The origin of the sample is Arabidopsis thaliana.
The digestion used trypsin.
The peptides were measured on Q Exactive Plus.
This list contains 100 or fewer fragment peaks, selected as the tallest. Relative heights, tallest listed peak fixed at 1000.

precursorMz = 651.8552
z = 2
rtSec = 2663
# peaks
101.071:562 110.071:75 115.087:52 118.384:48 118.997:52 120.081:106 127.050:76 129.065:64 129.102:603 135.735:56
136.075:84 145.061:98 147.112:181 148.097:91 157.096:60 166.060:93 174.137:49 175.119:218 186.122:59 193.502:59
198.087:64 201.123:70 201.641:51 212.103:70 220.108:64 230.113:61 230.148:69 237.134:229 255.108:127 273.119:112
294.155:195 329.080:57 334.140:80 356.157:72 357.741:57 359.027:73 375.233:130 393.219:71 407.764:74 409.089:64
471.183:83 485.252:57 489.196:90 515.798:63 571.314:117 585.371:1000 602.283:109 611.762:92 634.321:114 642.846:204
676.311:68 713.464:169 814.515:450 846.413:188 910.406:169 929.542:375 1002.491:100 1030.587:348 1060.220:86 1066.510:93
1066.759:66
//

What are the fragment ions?
175.119 -> y1 +R; 375.233 -> y3 +SL; 585.371 -> y5 +PI; 713.464 -> y6 +K; 814.515 -> y7 +T; 407.764 -> y7(2+); 929.542 -> y8 +D; 1030.587 -> y9 +T; 515.798 -> y9(2+); 145.061 -> b2 +GS; 273.119 -> b3 +Q; 489.196 -> b5 +TD; 571.314 -> y10-NH3(2+); 127.050 -> b2-H2O; 255.108 -> b3-H2O; 356.157 -> b4-H2O; 471.183 -> b5-H2O; 642.846 -> p-H2O(2+); 201.123 -> IS internal; 212.103 -> QT-H2O internal; 230.113 -> QT internal; 230.148 -> TK internal; 101.071 -> immonium Q

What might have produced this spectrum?
1. GSQTDTKPISLR, probability 99%

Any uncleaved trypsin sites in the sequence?
None present.